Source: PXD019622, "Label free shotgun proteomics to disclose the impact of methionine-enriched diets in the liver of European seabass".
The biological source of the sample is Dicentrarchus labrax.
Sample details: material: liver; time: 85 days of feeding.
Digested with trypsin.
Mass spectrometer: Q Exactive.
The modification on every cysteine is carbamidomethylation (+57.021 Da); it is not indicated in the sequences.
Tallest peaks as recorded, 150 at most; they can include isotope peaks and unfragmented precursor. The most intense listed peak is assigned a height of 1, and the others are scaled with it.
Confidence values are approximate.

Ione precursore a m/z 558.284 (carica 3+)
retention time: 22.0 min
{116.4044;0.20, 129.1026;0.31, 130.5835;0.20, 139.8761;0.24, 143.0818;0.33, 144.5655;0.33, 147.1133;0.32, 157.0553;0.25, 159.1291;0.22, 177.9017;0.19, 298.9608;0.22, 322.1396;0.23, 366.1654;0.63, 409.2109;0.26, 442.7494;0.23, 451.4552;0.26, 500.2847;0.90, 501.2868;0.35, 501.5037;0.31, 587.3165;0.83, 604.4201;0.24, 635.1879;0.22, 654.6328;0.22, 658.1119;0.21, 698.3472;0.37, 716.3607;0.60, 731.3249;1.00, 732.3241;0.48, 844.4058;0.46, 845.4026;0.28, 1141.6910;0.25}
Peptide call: AAQAHHDIIESPGAAGK (good)
Modifications: none
Calculated monoisotopic mass: 1671.8329 Da
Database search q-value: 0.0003
Taxon: Dicentrarchus labrax
Peak annotations:
y1-H2O	129.1026
b2	143.0818
y1	147.1133
b7++	366.1654
y6	500.2847
y6 M+1	501.2868
y7	587.3165
y8-H2O	698.3472
y8	716.3607
b7	731.3249
b7 M+1	732.3241
b8	844.4058
b8 M+1	845.4026